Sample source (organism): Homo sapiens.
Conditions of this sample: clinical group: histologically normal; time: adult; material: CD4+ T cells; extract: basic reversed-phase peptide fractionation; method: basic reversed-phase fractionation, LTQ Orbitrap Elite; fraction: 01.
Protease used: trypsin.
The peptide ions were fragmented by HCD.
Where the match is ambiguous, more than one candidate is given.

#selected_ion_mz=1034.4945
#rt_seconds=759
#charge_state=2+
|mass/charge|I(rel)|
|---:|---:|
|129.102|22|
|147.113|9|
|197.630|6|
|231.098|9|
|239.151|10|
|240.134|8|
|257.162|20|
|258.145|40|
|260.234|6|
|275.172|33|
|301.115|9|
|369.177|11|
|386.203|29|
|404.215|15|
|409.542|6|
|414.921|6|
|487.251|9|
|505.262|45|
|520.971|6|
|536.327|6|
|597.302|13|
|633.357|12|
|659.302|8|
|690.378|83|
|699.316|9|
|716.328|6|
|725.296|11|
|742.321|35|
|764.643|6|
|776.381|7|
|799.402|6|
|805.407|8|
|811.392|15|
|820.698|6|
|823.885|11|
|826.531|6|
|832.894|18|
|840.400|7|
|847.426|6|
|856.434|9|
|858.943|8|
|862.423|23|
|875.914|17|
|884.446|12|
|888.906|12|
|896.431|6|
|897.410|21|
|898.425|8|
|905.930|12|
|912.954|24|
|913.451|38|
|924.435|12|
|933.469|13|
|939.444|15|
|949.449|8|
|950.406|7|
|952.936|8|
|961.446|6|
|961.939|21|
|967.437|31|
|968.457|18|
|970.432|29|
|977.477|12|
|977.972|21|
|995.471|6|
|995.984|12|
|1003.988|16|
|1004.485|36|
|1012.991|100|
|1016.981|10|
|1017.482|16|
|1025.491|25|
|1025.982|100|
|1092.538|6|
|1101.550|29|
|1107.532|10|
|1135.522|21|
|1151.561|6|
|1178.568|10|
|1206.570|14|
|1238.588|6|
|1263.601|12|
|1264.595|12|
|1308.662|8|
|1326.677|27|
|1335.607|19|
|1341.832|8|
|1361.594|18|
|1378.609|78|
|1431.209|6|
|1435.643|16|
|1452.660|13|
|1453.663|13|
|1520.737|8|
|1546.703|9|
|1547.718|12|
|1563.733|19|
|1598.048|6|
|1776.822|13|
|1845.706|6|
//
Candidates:
1. (carb)-AEGGGGGGRPGAPAAGDGKTEQK, 99%
PTMs: carbamylation on the N-terminus
Molecular formula: C82H134N30O33
Calculated monoisotopic mass: 2066.9730 Da
Mass error: +0.7 ppm
Protein's organism: Homo sapiens
Observed mass: 2066.974 Da
Order not shown by the fragments: G4-R9, P10-A12, P13-A14
Peak assignments: 129.102 -> y1-H2O | 147.113 -> y1 | 231.098 -> int(TE) | 240.134 -> int(APA) | 257.162 -> y2-H2O | 258.145 -> y2-NH3 | 275.172 -> y2 | 301.115 -> b3 | 386.203 -> y3-H2O | 404.215 -> y3 | 487.251 -> y4-H2O | 505.262 -> y4 | 633.357 -> y5 | 690.378 -> y6 | 725.296 -> b9-NH3 | 742.321 -> b9 | 805.407 -> y7 | 823.885 -> b20-H2O^2 | 832.894 -> b20^2 | 847.426 -> y19-NH3^2 | 862.423 -> y8 | 875.914 -> y20-NH3^2 | 884.446 -> y20^2 | 888.906 -> b21-NH3^2 | 897.410 -> b21^2 | 912.954 -> y21^2 | 913.451 -> y21^2 13C | 933.469 -> y9 | 939.444 -> a12 | 950.406 -> b12-NH3 | 952.936 -> b22-NH3^2 | 961.446 -> b22^2 | 967.437 -> b12 | 968.457 -> y22-H2O^2 | 977.477 -> y22^2 | 977.972 -> y22^2 13C | 1025.491 -> p-H2O^2 | 1025.982 -> p-NH3^2 | 1101.550 -> y11 | 1107.532 -> a14 | 1135.522 -> b14 | 1178.568 -> a15 | 1206.570 -> b15 | 1263.601 -> b16 | 1264.595 -> b16 13C | 1308.662 -> y14-H2O | 1326.677 -> y14 | 1361.594 -> b17-NH3 | 1378.609 -> b17 | 1435.643 -> b18 | 1546.703 -> b19-NH3 | 1547.718 -> b19-NH3 13C | 1563.733 -> b19 | 1776.822 -> b21-NH3